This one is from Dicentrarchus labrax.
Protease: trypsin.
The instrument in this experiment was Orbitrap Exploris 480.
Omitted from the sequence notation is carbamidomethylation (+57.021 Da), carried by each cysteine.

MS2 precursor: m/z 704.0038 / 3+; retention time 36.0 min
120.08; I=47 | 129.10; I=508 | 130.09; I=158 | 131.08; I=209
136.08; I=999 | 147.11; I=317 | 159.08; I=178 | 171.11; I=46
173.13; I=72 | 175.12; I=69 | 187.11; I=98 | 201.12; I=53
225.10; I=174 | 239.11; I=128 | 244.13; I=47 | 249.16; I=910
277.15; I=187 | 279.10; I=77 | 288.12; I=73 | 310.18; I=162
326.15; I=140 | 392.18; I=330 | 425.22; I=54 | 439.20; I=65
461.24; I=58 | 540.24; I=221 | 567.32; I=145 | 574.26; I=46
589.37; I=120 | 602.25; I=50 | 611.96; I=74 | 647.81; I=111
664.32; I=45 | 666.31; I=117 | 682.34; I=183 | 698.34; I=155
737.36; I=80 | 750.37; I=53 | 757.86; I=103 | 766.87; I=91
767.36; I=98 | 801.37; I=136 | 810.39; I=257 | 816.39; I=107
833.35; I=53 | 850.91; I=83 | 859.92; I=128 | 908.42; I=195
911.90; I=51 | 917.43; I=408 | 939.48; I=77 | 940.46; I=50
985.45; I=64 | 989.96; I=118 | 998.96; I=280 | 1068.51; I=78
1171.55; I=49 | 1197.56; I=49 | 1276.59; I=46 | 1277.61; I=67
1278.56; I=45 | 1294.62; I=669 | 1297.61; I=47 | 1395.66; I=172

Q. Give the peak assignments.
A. 136.08 is imm(Y), 249.16 is a2, 1294.62 is y11, 129.10 is y1-18, 917.43 is y16^2+, 392.18 is b3, 147.11 is y1, 998.96 is y17^2+, 810.39 is y14^2+, 908.42 is y16-18^2+, 277.15 is b2, 682.34 is y6, 225.10 is internal SH, 1395.66 is y12, 310.18 is y2, 130.09 is y1-17, 698.34 is y12^2+, 567.32 is y5, 326.15 is internal SHT, 801.37 is y14-18^2+, 239.11 is internal HT, 859.92 is y15^2+, 989.96 is y17-18^2+, 666.31 is y17^3+, 647.81 is y11^2+, 816.39 is b7, 757.86 is y13-18^2+, 187.11 is internal VS, 767.36 is y13^2+ iso1, 766.87 is y13^2+, 850.91 is y15-18^2+, 1068.51 is y9, 279.10 is internal YD, 939.48 is y8, 611.96 is y16^3+, 173.13 is internal SL-28, 439.20 is internal DVSH, 461.24 is y8-18^2+, 425.22 is internal VSHT, 201.12 is internal SL, 1197.56 is y10, 244.13 is internal KD

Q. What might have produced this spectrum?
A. LYDVSHTPEEEKDGSLYK 0.99